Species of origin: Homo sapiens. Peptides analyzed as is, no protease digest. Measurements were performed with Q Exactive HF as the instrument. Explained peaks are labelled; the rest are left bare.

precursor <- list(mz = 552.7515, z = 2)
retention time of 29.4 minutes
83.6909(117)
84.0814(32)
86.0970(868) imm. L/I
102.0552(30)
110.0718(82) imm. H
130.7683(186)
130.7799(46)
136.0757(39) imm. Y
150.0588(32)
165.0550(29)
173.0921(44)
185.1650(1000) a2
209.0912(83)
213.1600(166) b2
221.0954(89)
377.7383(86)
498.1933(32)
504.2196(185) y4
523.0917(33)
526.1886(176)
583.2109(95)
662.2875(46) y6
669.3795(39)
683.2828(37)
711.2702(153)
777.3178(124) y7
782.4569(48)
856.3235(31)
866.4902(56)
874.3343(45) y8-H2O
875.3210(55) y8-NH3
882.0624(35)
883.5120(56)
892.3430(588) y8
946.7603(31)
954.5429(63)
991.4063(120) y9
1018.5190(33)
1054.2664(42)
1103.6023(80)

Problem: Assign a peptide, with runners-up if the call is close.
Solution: LVDDGTHGQY
Chance of being right: 99%
Other contenders: none found

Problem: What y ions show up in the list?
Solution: y4, y6, y7, y8 and y9.

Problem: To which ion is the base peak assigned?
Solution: The m/z 185.1650 peak is a2, meaning the first 2 residues (LV), charge 1+, minus CO.